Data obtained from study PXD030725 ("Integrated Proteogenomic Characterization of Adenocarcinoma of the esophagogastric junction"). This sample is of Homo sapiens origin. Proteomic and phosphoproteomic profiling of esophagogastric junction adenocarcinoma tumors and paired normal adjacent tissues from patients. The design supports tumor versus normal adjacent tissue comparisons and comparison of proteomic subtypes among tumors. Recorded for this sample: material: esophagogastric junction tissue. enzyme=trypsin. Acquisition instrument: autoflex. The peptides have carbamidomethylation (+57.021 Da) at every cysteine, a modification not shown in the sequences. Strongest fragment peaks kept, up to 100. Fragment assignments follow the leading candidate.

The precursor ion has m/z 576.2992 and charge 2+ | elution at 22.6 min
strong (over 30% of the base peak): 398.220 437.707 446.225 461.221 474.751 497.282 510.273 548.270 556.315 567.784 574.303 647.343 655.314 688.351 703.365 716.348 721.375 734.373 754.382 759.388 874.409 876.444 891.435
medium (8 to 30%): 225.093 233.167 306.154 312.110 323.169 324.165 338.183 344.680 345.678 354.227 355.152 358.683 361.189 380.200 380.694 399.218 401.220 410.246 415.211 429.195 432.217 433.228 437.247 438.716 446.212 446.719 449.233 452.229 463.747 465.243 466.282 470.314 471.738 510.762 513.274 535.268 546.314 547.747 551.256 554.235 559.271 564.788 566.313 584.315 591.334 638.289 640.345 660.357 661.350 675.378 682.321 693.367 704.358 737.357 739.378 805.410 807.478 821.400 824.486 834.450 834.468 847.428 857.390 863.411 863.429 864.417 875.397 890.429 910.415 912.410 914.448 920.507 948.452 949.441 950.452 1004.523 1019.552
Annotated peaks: y6 655.314; y7 +V 754.382; y8 +H 891.435; y8(2+) 446.225; y9 +I 1004.523; b3 +FIH 398.220; b4 +V 497.282; b5 +S 584.315; b6 +H 721.375; b6(2+) 361.189; b7 +L 834.468; b8(2+) +N 474.751; b9 +A 1019.552; b9(2+) 510.273; y5-NH3 551.256; y6-NH3 638.289; y7-NH3 737.357; y8-NH3 874.409; y8-NH3(2+) 437.707; b5-H2O 566.313; b6-H2O 703.365; a2 233.167; precursor-NH3(2+) 567.784; int HVS-H2O 306.154; int HVS 324.165; int SHL 338.183; int IHVS 437.247; int HVSH 461.221
Hits:
1. FIHVSHLNAN [high, 99%]
Elemental formula: C52H78N16O14
Precursor error: -3.9 ppm
From protein: NADH dehydrogenase [ubiquinone] 1 alpha subcomplex subunit 9, mitochondrial (NDUFA9, Q16795)
Residues: 164-173
Neutral mass: 1150.584 Da
Cleavage: one end was not made by the enzyme
Order not shown by the fragments: none